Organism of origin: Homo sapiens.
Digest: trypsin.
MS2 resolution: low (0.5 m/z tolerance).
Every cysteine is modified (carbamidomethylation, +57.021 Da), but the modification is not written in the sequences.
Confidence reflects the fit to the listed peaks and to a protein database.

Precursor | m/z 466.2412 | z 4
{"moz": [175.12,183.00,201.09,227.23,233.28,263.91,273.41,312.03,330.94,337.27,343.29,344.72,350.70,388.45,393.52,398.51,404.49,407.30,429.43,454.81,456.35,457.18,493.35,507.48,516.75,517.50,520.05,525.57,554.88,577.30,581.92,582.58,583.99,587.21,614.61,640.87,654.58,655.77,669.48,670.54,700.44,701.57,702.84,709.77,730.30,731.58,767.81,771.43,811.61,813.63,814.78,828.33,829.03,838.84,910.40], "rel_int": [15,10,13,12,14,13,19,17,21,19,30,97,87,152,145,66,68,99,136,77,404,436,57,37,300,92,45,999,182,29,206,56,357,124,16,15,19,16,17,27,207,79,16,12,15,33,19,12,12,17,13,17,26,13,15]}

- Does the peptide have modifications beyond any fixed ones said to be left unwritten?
  Yes. To be listed: oxidation on M10.

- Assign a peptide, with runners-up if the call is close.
  LSKEELIQNM[Oxidation]DRVDR (prob. 0.99)

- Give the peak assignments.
  525.57 (y(8)^2+); 583.99 (y(14)^3+); 700.44 (b(6)); 581.92 (y(9)^2+); 554.88 (y(13)^3+); 388.45 (y(9)^3+); 587.21 (b(5)); 407.30 (b(7)^2+); 344.72 (y(8)-H2O^3+); 350.70 (b(6)^2+ or y(8)^3+); 701.57 (b(6) M+1); 404.49 (y(6)^2+); 330.94 (y(5)^2+)

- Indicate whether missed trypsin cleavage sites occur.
  Missed after K3 and R12; count 2.

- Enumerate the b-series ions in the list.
  b5, b6 and b7.

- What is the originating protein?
  Nuclear receptor corepressor 2 (NCOR2, Q9Y618), residues 167 to 181.

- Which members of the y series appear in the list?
  y5, y6, y8, y9, y13 and y14.